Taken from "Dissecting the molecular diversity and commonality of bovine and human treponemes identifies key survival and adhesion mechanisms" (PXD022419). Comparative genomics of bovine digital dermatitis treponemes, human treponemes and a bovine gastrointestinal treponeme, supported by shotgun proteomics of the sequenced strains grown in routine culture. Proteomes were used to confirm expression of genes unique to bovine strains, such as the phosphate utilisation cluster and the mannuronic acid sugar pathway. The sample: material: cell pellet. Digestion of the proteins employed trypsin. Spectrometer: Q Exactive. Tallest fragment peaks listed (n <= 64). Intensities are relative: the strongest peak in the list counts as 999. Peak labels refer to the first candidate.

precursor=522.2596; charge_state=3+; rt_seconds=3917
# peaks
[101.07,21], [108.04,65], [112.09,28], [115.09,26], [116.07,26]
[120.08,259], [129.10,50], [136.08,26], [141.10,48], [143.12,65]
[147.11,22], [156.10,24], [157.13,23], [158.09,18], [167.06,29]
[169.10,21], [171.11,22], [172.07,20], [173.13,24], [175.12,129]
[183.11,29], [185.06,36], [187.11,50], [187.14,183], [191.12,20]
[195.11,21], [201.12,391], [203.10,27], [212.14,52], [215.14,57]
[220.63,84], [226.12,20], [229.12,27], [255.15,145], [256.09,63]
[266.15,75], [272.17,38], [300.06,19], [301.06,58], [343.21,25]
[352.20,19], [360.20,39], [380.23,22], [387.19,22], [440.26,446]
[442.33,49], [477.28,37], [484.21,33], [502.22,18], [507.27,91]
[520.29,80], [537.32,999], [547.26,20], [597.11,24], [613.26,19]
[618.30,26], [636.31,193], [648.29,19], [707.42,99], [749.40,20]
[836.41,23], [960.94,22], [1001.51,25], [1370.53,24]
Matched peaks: y1 +R 175.12; y3 +AN 360.20; y4 +F 507.27; y5 +E 636.31; y6 +I 749.40; b2 +DI 229.12; y1-NH3 158.09; y5-H2O 618.30; b5-H2O 484.21; a2 201.12; immonium R-NH3 112.09; immonium F 120.08
Candidate sequences:
1. DIDSALNSIEFANR - confident
PTMs: none
Elemental formula: C66H105N19O25
Calculated monoisotopic mass: 1563.7529 Da
Precursor error: +2.6 ppm
Intensity explained: 26%
Backbone bonds with an ion: 6 of 13
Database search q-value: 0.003
Observed mass: 1563.757 Da
Residues the ladder does not order: D1-I2, D3-S8, A12-N13